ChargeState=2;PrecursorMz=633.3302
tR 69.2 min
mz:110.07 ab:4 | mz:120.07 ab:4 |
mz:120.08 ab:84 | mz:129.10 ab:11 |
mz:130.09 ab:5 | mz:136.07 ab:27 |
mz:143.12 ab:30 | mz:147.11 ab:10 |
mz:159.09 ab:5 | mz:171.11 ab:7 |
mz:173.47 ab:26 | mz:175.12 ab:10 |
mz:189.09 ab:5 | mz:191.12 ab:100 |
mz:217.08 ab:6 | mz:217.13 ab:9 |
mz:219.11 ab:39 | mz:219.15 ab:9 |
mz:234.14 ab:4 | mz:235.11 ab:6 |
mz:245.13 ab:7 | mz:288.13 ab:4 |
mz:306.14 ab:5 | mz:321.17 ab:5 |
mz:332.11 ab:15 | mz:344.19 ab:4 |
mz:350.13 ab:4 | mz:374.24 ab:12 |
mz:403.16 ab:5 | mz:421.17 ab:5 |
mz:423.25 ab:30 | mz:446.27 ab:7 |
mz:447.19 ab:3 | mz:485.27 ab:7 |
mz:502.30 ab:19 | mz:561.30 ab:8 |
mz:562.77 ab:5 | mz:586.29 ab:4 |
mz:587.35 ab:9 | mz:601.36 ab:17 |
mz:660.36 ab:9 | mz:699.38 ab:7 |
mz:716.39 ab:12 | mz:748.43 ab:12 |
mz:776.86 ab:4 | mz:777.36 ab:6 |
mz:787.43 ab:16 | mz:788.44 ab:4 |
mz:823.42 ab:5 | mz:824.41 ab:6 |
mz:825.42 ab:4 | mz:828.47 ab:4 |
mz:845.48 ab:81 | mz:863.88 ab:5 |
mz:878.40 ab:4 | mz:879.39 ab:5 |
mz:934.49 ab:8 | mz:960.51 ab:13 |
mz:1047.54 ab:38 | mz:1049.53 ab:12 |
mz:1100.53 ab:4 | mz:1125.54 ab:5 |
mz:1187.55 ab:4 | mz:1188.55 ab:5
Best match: AFSDPFVQNLK, 0.99
Monoisotopic mass: 1264.6452 Da | Mass error: +0.5 ppm | Explained intensity: 62% | Cleavages seen: 8 of 10 | Source protein: Heat shock 70 kDa 4-like protein (ROHU_014420, A0A498NTF6) | Position in protein: 74-84 | Measured neutral mass: 1264.646 Da | Order taken from the database: A1-F2, N9-L10
Annotated peaks: 120.08 immonium F; 129.10 y1-H2O; 130.09 y1-NH3; 147.11 y1; 191.12 a2; 217.13 PF-CO internal; 219.11 b2; 245.13 PF internal; 288.13 b3-H2O; 306.14 b3; 344.19 PFV internal; 350.13 FSD internal; 374.24 y3; 403.16 b4-H2O; 421.17 b4; 423.25 y7^2+; 485.27 y4-NH3; 502.30 y4; 601.36 y5; 699.38 PFVQNL internal; 748.43 y6; 845.48 y7; 960.51 y8; 1047.54 y9

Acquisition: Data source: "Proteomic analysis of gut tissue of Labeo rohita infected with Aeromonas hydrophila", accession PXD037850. In terms of species, the sample is from Labeo rohita. Sample conditions: material: intestine tissue; treatment: vehicle (PBS injection); time: 48 hours post infection. Protease used: trypsin. Spectra from Orbitrap Fusion, fragmentation method HCD.